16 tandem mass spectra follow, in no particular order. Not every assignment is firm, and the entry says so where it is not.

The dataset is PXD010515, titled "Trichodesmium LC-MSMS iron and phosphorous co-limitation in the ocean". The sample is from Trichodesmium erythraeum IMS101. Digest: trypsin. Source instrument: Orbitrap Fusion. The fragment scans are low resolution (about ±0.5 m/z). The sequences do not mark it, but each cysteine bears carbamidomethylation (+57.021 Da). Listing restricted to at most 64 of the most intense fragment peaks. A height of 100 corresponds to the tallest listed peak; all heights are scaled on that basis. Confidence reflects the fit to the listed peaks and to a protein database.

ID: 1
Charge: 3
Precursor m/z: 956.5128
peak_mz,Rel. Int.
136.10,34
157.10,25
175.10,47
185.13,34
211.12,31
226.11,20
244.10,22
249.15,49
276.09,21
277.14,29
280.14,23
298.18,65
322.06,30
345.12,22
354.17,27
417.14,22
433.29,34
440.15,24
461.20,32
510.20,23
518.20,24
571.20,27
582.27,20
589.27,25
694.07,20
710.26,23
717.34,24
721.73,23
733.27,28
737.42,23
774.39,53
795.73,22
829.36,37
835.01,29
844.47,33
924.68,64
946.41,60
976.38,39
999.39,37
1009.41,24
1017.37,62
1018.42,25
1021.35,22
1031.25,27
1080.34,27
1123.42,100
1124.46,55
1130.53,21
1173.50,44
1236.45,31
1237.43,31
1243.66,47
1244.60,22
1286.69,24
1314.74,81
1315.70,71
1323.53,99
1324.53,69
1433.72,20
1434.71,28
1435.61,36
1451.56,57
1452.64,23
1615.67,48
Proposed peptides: {"LAIAPQQIDQQQVFLTVEQQHYLR with an M+1 precursor": 0.90}
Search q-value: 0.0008 | Source protein: Ribosomal RNA small subunit methyltransferase E (Tery_3545, Q10YP2) | Precursor neutral mass: 2866.517 Da (M+1 peak)
Ion assignments:
136.10,Imm-Y
157.10,a2 or y1-H2O
175.10,y1
185.13,b2
226.11,y3^2
280.14,b3-H2O
298.18,b3
433.29,y3-H2O
571.20,y4-NH3
717.34,b13^2 or y11^2
844.47,y6
1173.50,y9
1286.69,y10
1433.72,y11 or b13

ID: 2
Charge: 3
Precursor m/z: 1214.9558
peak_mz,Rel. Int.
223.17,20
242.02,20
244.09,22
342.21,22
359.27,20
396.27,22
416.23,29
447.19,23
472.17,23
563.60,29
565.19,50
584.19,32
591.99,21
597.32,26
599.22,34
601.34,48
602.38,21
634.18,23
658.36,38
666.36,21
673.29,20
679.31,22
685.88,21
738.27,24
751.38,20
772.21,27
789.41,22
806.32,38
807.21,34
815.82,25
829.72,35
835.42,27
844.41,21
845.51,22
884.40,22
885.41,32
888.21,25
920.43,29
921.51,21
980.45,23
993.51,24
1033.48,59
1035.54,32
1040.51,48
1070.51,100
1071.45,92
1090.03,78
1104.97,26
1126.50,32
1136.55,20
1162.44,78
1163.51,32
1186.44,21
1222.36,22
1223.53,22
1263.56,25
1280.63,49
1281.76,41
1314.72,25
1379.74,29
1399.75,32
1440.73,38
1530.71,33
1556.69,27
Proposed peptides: {"HIAQDLQNIGINVNCSPVLDCPIPEADLVIGTR with an M+1 precursor": 0.98}
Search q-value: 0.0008 | Source protein: beta-N-acetylhexosaminidase (Tery_3725, Q10Y93) | Precursor neutral mass: 3641.846 Da (M+1 peak)
Ion assignments:
223.17,a2
565.19,b5
658.36,y6
789.41,b7-NH3
806.32,b7
844.41,y8
884.40,y16^2
920.43,b8
921.51,b8+i
1033.48,b9
1070.51,y10
1104.97,y20-NH3^2 or y20-H2O^2
1263.56,y12-NH3
1280.63,y12
1281.76,y12+i
1399.75,b25^2
1440.73,y13
1530.71,b14

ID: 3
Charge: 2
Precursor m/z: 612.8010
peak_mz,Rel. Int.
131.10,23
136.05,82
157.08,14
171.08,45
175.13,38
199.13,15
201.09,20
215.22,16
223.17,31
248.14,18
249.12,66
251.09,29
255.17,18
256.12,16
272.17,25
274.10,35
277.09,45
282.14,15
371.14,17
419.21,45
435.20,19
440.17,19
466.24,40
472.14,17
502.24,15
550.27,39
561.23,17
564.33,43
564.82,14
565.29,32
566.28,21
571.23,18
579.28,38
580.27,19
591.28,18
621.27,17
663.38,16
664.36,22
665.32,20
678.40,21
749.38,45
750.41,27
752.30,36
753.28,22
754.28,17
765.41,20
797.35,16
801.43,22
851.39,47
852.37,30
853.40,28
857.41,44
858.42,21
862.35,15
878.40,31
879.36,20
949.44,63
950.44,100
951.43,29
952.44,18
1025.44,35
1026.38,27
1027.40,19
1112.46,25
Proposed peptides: {"ICVVMSDFPR with an M+1 precursor": 0.99}
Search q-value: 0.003 | Source protein: Putative phosphoribosylaminoimidazole carboxylase catalytic subunit (Tery_4722, Q10VP0) | Precursor neutral mass: 1223.587 Da (M+1 peak)
Ion assignments:
157.08,y1-H2O
175.13,y1
255.17,y2-NH3
272.17,y2
274.10,b2
419.21,y3
472.14,b4
621.27,y5
752.30,y6
753.28,y6+i
851.39,y7
852.37,y7+i
950.44,y8
951.43,y8+i

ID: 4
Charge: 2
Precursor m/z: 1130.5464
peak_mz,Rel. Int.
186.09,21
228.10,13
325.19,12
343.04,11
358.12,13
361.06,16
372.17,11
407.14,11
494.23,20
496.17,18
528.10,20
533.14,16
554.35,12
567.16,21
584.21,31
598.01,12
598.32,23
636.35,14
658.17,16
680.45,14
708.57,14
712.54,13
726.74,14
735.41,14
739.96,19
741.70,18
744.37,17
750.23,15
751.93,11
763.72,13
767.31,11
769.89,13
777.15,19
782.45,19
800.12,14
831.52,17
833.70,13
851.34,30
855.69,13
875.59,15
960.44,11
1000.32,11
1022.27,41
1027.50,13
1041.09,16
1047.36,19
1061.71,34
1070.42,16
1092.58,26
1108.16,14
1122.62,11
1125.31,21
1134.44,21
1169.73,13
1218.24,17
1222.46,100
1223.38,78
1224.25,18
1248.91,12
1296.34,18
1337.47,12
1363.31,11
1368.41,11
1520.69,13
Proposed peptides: {"IANADLVLIDPGNNYSNDDAR": 0.45}
Precursor neutral mass: 2259.078 Da
Ion assignments:
228.10,y2-H2O
343.04,y3-H2O
361.06,y3
598.32,b6
680.45,b7-NH3
782.45,a8 or y14^2
1125.31,y10
1222.46,y11
1223.38,y11+i
1337.47,y12

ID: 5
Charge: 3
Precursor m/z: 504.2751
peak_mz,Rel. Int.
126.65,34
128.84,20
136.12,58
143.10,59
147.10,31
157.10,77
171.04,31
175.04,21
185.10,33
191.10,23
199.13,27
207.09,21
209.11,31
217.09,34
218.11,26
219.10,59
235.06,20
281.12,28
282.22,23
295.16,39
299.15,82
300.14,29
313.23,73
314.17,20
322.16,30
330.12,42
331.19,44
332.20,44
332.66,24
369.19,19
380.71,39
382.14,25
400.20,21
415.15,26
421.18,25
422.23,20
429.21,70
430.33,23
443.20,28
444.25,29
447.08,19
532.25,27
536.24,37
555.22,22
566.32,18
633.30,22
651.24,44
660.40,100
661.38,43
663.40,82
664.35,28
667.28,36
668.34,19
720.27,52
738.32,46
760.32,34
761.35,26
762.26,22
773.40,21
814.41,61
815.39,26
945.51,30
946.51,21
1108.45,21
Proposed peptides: {"HAIVDDSISEILAK": 0.99}
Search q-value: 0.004 | Source protein: Glycosyl transferase, family 2 (Tery_3371, Q10Z51) | Precursor neutral mass: 1509.803 Da
Ion assignments:
147.10,y1
191.10,b2-H2O
209.11,b2
218.11,y2
313.23,y3-H2O
322.16,b3
331.19,y3
421.18,b4
444.25,y4
536.24,b5
555.22,y5-H2O
633.30,b6-H2O
651.24,b6
660.40,y6
661.38,y6+i
738.32,b7
773.40,y7

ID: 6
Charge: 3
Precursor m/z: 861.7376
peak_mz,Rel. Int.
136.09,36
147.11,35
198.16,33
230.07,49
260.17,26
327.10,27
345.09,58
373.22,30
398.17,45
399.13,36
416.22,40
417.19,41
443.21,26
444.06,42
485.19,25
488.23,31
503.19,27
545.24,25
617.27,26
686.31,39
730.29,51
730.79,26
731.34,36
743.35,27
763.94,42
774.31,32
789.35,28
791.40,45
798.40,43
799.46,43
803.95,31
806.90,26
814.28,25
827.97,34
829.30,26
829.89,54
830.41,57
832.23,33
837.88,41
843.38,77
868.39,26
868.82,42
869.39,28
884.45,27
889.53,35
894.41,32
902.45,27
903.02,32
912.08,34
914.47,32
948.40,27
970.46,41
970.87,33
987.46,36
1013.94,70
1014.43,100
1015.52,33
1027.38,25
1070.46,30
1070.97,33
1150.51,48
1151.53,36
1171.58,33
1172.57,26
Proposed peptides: {"GGN[Deamidated]DVISGFGGNDELYGNRGDDLLK": 0.95}
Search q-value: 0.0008 | Precursor neutral mass: 2582.191 Da
Ion assignments:
136.09,Imm-Y
147.11,y1
230.07,b3
260.17,y2
327.10,b4-H2O
345.09,b4
373.22,y3
444.06,b5
488.23,y4
503.19,y13^3
868.82,y16^2
884.45,b18^2
970.46,y18^2
987.46,y9
1014.43,y19^2
1070.97,y20^2
1150.51,y10
1151.53,y10+i

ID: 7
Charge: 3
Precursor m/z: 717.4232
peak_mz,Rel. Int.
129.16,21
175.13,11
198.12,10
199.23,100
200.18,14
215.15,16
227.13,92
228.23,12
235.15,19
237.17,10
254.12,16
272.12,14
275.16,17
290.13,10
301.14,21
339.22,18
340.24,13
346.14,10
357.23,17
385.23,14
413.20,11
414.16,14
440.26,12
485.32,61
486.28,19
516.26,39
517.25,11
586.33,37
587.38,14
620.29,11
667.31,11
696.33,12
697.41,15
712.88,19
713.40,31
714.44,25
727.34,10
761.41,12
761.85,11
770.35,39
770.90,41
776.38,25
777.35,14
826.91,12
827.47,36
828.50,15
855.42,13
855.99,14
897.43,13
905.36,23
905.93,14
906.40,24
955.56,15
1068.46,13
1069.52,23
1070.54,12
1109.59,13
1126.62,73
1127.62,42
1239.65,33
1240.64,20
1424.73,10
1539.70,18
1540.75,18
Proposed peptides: {"ILLTGIN[Deamidated]GQLGNQLQTPLKK": 0.95}
Source protein: dTDP-4-dehydrorhamnose reductase (Tery_1344, Q116B5) | Precursor neutral mass: 2149.248 Da
Ion assignments:
199.23,a2
227.13,b2
275.16,y2
414.16,y11^3 or y7^2
485.32,y4
486.28,y4+i
586.33,y5
587.38,y5+i
620.29,y11^2
696.33,y6-H2O
697.41,y6-NH3
713.40,y13^2
714.44,y6
761.41,y14-H2O^2
770.90,y14^2
826.91,y15^2
827.47,y7
828.50,y7+i
855.42,y16^2
906.40,y17^2
955.56,y8
1069.52,y9
1070.54,y9+i
1109.59,y10-NH3
1126.62,y10
1127.62,y10+i
1239.65,y11
1240.64,y11+i
1424.73,y13
1539.70,y14
1540.75,y14+i

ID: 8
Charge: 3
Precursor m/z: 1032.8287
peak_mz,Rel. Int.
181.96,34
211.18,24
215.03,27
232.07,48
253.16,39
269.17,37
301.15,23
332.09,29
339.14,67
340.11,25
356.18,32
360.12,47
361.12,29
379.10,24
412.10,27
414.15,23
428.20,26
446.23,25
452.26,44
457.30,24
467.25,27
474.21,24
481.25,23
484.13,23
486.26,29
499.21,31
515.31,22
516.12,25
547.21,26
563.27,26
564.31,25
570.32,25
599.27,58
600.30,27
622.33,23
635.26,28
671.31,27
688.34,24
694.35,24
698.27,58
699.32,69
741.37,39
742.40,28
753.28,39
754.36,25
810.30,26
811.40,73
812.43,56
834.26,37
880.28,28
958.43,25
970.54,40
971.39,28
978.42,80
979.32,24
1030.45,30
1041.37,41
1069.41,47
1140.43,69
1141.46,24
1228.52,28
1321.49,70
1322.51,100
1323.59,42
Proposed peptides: {"ACQPLGAIFAAAGFEGTLPFVHGSQGCVAY": 0.90}
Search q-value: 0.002 | Source protein: Nitrogenase molybdenum-iron protein beta chain (nifK, O84930) | Precursor neutral mass: 3095.464 Da
Ion assignments:
181.96,y1
232.07,b2
253.16,y2
332.09,a3
360.12,b3
457.30,b4
570.32,b5
688.34,b14^2
698.27,b7
753.28,b15^2
811.40,b8
958.43,b9
978.42,y9
979.32,y9+i
1228.52,b13
1321.49,y12

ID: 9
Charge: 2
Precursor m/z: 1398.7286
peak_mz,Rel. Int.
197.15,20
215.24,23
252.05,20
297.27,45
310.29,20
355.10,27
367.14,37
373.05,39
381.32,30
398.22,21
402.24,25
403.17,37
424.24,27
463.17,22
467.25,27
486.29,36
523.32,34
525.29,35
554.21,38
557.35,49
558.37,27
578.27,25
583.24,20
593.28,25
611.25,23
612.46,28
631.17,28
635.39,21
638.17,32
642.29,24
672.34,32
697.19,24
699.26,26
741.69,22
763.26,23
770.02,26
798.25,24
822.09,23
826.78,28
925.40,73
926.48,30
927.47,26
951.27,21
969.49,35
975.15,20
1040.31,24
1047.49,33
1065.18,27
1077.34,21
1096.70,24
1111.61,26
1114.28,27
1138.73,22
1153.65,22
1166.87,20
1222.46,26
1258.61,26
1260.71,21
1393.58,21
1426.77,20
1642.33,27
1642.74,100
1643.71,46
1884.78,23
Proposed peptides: {"DQEILAELGAIPTADFGEVPGDLVGLR with an M+1 precursor": 0.90}
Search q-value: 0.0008 | Source protein: OpcA protein (Tery_4316, Q10WR3) | Precursor neutral mass: 2795.443 Da (M+1 peak)
Ion assignments:
355.10,b3-H2O
373.05,b3
486.29,b4
557.35,y5
642.29,a6
672.34,y6
822.09,y16^2
925.40,y9
926.48,y9+i
951.27,b9-H2O
969.49,b9
1040.31,b10
1111.61,y11
1153.65,b11
1258.61,y12
1426.77,y14-H2O
1642.74,y16
1643.71,y16+i

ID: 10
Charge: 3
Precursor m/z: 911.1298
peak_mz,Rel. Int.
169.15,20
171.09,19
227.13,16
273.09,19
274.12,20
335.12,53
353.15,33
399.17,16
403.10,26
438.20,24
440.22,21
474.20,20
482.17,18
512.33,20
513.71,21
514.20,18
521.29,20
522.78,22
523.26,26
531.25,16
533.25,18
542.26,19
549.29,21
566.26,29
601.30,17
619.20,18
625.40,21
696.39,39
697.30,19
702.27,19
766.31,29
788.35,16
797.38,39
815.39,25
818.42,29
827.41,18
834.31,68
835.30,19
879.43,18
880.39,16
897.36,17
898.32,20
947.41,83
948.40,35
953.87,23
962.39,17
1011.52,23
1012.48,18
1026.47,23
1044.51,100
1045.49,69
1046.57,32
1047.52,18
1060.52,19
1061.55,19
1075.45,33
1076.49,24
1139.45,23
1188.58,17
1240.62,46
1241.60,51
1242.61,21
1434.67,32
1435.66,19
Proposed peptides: {"MDDKLM[Dioxidation]LM[Oxidation]IPGPTPVPETALLAMAK": 0.35}
Precursor neutral mass: 2730.368 Da
Ion assignments:
403.10,y4-NH3
440.22,b7^2
474.20,y9^2
513.71,b8^2
522.78,y10^2
533.25,y5
619.20,b10^2
766.31,b6
797.38,y16^2
818.42,y8
879.43,b7
947.41,y9
948.40,y9+i
1026.47,b8 or y10-H2O
1044.51,y10
1045.49,y10+i
1139.45,b9
1240.62,y12

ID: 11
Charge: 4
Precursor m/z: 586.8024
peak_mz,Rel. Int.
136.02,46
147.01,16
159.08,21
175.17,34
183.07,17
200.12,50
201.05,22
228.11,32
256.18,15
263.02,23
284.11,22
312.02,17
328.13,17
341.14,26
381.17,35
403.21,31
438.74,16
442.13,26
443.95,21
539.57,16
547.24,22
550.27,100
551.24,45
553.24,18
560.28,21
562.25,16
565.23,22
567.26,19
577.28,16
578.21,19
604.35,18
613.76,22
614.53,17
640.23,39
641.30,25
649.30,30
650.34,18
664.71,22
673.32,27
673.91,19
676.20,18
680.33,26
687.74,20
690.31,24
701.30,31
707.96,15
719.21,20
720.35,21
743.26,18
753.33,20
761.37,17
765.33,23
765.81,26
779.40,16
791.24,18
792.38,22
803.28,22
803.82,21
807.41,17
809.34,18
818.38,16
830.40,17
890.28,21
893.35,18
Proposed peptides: {"NILTEVGHHAPGFYSAVFLDR with an M+1 precursor": 0.99}
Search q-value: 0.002 | Source protein: Transketolase, central region (Tery_4645, Q10VV8) | Precursor neutral mass: 2343.180 Da (M+1 peak)
Ion assignments:
136.02,Imm-Y
175.17,y1
200.12,a2
228.11,b2
341.14,b3
403.21,y3
550.27,y4
551.24,y4+i
553.24,b5-H2O
613.76,b12^2
649.30,y5
720.35,y6
807.41,y7
809.34,y14^2

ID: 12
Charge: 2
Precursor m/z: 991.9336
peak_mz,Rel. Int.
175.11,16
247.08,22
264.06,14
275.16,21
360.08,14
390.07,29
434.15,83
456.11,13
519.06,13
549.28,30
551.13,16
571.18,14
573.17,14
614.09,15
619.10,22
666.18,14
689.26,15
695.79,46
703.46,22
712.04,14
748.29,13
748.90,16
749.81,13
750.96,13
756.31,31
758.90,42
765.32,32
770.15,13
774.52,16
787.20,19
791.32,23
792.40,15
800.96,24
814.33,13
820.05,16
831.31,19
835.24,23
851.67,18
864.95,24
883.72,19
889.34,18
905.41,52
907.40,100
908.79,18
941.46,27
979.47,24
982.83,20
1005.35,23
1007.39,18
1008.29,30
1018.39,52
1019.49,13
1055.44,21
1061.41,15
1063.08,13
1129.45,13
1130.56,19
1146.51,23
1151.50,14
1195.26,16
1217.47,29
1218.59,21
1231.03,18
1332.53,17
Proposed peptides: {"QYDEDDAQLNLEN[Deamidated]GTTR": 0.99}
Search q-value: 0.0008 | Source protein: Ureidoglycolate hydrolase (Tery_0518, Q118V3) | Precursor neutral mass: 1981.853 Da
Ion assignments:
175.11,y1
264.06,a2
360.08,y3-NH3
390.07,b3-NH3
434.15,y4
519.06,b4-NH3
549.28,y5
791.32,y7
905.41,y8
982.83,precursor-H2O^2
1018.39,y9
1019.49,y9+i
1061.41,b9-NH3
1129.45,y10-NH3
1146.51,y10
1217.47,y11
1218.59,y11+i
1332.53,y12

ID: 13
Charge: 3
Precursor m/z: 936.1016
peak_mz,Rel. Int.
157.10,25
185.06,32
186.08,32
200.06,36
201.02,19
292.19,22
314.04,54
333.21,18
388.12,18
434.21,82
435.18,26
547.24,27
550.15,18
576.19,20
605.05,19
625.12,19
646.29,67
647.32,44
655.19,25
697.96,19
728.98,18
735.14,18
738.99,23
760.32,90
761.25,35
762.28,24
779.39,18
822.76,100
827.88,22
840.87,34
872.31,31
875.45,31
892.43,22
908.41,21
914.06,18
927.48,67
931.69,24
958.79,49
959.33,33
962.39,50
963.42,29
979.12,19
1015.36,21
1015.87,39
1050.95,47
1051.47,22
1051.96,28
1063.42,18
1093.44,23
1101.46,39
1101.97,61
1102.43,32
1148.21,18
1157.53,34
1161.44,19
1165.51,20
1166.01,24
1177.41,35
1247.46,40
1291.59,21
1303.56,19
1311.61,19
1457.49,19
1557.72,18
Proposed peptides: no peptide assigned
Precursor neutral mass: 2805.283 Da

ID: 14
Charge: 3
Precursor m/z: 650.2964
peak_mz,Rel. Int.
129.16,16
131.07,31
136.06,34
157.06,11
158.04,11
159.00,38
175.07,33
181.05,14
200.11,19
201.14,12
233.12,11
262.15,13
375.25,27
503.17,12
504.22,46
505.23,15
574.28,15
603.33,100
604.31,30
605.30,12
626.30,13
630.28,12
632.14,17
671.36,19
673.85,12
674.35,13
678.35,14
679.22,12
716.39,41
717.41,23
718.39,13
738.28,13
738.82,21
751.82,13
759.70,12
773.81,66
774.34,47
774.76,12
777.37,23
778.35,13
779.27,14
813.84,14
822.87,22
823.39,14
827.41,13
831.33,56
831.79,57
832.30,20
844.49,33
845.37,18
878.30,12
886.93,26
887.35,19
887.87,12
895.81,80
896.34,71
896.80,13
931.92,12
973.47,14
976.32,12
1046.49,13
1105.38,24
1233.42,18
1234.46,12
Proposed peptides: unassigned
Precursor neutral mass: 1947.867 Da

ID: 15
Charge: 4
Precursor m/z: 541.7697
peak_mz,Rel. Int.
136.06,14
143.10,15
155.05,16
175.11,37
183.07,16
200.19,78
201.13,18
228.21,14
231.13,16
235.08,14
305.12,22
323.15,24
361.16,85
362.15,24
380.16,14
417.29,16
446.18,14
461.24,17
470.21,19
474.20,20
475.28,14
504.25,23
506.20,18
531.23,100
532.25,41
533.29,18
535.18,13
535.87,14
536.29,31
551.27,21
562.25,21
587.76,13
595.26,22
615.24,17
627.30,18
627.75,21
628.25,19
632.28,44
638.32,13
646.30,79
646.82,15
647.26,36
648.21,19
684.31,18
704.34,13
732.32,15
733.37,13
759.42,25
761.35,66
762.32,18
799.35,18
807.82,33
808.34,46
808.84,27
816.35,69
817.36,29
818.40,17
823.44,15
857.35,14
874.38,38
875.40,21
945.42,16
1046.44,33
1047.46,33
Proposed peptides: {"NLAN[Deamidated]HPNEKVTEGLDGLGER": 0.55, "NLANHPN[Deamidated]EKVTEGLDGLGER": 0.35}
The fragments leave the site open.
Source protein: Probable fructose-bisphosphate aldolase class 1 (Tery_1687, Q114W6) | Precursor neutral mass: 2163.050 Da
Ion assignments for the leading candidate:
175.11,y1
200.19,a2
228.21,b2
361.16,y3
362.15,y3+i
380.16,y7^2
446.18,b8^2
474.20,y4
531.23,y5
532.25,y5+i
551.27,b5
646.30,y6
684.31,y19^3
759.42,y7
799.35,y8-NH3
807.82,y15^2
808.34,b15-H2O^2
816.35,y8
874.38,b8-NH3
875.40,b8-NH3+i
945.42,y9
1046.44,y10

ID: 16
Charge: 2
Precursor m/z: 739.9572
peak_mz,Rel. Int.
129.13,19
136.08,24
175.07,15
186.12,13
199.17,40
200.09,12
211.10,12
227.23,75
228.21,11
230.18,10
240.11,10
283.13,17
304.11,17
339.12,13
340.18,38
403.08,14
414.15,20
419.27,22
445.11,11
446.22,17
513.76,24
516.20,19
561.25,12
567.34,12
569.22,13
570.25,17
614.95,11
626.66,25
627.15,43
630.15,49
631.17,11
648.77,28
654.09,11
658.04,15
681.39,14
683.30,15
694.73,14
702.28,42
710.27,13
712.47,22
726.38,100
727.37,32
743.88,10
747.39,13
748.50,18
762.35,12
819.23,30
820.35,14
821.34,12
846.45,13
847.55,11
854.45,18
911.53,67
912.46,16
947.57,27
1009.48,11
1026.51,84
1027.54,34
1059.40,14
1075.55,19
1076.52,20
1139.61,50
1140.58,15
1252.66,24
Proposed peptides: {"IIILN[Deamidated]GKPIGAVNR": 0.98}
Source protein: Glutathione synthetase (gshB, Q10X16) | Precursor neutral mass: 1477.900 Da
Ion assignments:
175.07,y1
199.17,a2
227.23,b2
340.18,b3
513.76,y10^2
516.20,y5
570.25,y11^2
627.15,y12^2
726.38,y7
727.37,y7+i
854.45,y8
911.53,y9
912.46,y9+i
1009.48,y10-NH3
1026.51,y10
1027.54,y10+i
1139.61,y11
1140.58,y11+i
1252.66,y12